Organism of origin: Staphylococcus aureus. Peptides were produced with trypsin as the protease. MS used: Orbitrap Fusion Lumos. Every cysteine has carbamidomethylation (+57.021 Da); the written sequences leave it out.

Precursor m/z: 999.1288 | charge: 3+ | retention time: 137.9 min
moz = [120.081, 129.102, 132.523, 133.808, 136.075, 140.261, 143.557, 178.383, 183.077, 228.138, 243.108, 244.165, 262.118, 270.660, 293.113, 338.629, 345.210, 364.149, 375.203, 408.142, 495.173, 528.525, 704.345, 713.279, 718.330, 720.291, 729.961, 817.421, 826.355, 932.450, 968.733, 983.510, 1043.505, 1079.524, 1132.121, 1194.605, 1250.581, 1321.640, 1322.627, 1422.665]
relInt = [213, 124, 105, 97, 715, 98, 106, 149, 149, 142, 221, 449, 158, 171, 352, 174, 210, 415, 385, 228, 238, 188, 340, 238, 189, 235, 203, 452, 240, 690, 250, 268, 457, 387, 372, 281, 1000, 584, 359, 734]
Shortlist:
1) SDYEAFINFLNQMTAGNFDLTEETPK, probability 0.90
PTMs: none
Elemental formula: C133H195N31O46S
Backbone bonds with an ion: 12 of 25
Fragment matches: 120.08 -> imm. F; 129.10 -> y1-18; 136.08 -> imm. Y; 243.11 -> internal NQ; 244.17 -> y2; 262.12 -> internal NF; 293.11 -> internal YE; 345.21 -> y3; 364.15 -> internal YEA; 375.20 -> internal FIN; 495.17 -> b4; 704.35 -> y6; 713.28 -> b6; 817.42 -> y7; 826.36 -> b7; 932.45 -> y8; 1079.52 -> y9; 1250.58 -> y11; 1321.64 -> y12; 1422.67 -> y13